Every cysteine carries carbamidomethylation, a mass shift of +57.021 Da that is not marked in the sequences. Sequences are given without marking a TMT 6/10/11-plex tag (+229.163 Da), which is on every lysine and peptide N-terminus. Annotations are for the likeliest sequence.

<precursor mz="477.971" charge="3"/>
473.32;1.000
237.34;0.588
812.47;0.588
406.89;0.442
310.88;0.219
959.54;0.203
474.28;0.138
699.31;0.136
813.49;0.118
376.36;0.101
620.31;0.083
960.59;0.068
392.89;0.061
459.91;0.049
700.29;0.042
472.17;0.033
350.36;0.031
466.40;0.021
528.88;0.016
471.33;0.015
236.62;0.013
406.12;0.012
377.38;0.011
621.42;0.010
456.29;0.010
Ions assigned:
ion	m/z
y2^2	237.34
y3^2	310.88
b4^2	350.36
y1	376.36
y1 iso1	377.38
b5^2	406.89
b2	456.29
prec-H2O^3	472.17
y2	473.32
y2 iso1	474.28
y3	620.31
y3 iso1	621.42
b4	699.31
b4 iso1	700.29
b5	812.47
b5 iso1	813.49
b6	959.54
b6 iso1	960.59
Rank 1: LLQDLFPK
Reliability: 99%
Other possibilities: none found
Mods: only the fixed ones
Bond coverage: 5 of 7
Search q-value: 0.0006
Measured neutral mass: 1430.891 Da
Order not shown by the fragments: L1-L2, Q3-D4

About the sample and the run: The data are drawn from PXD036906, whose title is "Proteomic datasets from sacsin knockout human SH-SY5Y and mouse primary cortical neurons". The specimen is from Mus musculus. Enzyme used for proteolysis: trypsin. Dissociation method: CID. Low-resolution MS/MS; allow 0.5 m/z on fragment masses.